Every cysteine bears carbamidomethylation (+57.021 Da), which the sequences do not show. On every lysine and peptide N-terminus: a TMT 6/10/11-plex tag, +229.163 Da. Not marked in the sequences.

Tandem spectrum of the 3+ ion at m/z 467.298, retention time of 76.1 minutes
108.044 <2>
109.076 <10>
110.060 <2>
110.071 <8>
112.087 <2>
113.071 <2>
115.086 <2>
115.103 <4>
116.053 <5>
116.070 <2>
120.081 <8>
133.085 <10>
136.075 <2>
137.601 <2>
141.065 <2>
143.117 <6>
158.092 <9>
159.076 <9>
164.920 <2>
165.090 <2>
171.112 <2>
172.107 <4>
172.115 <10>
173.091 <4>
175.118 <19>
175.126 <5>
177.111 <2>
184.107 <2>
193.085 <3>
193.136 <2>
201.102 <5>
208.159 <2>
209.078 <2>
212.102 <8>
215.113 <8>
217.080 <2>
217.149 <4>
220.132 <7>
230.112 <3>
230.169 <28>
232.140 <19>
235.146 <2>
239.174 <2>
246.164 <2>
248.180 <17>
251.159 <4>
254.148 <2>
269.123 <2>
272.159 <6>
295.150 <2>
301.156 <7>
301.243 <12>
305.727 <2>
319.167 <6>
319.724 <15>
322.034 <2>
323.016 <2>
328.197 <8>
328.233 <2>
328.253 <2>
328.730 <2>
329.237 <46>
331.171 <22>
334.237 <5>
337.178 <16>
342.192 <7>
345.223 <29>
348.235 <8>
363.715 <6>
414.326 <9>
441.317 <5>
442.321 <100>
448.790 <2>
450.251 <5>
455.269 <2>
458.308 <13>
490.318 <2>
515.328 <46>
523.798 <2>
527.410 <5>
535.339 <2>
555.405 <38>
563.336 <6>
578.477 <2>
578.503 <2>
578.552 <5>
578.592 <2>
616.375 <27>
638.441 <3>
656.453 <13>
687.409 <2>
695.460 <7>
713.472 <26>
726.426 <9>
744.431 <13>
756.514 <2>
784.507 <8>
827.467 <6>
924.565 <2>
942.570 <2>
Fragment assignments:
mz,ion
175.118,y1+
232.140,y2+
345.223,y3+
458.308,y4+
515.328,y5+
616.375,y6+
687.409,y7+
744.431,y8+
329.237,b1+
442.321,b2+
555.405,b3+
656.453,b4+
713.472,b5+
784.507,b6+
942.570,b8+
158.092,y1-NH3+
215.113,y2-NH3+
328.197,y3-NH3+
726.426,y8-H2O+
363.715,y8-H2O++
827.467,y9-H2O+
638.441,b4-H2O+
695.460,b5-H2O+
924.565,b8-H2O+
301.243,a1+
414.326,a2+
527.410,a3+
756.514,a6+
141.065,int TG-H2O
143.117,int GL-CO
159.076,int TG
171.112,int GL
173.091,int AT
212.102,int TGA-H2O
230.112,int TGA
254.148,int ITG-H2O
272.159,int ITG
112.087,Imm-R-NH3
230.169,tag ion
Candidates, best first:
  VLITGATGLLGR, probability 99%
Mods: only the fixed ones
Elemental formula: C60[13C]4H115N16[15N]O17
Theoretical neutral mass: 1398.8761 Da
Share of listed intensity explained: 67%
Bond coverage: 11 of 11
Organism: Mus musculus
Precursor neutral mass: 1398.872 Da

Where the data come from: The sample material stems from Mus musculus. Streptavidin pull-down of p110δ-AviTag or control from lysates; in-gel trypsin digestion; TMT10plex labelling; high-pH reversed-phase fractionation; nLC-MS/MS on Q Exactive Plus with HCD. Conditions of this sample: material: CD4+ T cell blasts; extract: streptavidin affinity purification; mixed: p110δ-AviTag vs control pull-down, unstimulated vs TCR-stimulated. The peptides come from proteins digested with trypsin. Fragmentation by HCD; spectra measured on Q Exactive Plus.